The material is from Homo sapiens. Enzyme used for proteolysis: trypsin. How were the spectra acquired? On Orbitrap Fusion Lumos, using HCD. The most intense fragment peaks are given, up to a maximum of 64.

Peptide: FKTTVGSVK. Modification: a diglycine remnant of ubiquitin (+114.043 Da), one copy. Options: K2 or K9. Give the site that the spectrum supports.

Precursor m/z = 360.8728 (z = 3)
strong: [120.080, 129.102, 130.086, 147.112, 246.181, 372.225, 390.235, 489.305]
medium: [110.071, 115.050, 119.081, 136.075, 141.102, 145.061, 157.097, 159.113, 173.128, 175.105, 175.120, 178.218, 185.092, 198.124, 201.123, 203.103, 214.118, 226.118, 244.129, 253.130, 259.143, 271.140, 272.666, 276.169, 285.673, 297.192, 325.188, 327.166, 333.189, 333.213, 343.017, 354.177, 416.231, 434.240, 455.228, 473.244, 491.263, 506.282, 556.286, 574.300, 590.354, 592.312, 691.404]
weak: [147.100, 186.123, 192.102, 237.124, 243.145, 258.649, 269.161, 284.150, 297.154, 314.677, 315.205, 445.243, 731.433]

With the modification at K2, the peptide reads FK[GG]TTVGSVK. Compatible with y1 at 147.112, y2 at 246.181 and y4 at 390.235: K2. Not compatible: K9.

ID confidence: almost certain
Fragment ions: 390.235 y4 | 120.080 immonium F | 147.112 y1 | 129.102 y1-H2O | 130.086 y1-NH3 | 246.181 y2 | 489.305 y5 | 372.225 y4-H2O | 226.118 internal-VGS-H2O | 574.300 b4-H2O | 590.354 y6 | 333.213 y3 | 491.263 b3 | 473.244 b3-H2O | 203.103 internal-TT | 173.128 internal-TV-CO | 691.404 y7 | 592.312 b4 | 244.129 internal-VGS | 201.123 internal-TV | 185.092 internal-TT-H2O | 145.061 internal-GS | 157.097 internal-VG | 315.205 y3-H2O | 445.243 internal-K[GG]TT | 237.124 b3-H2O(2+)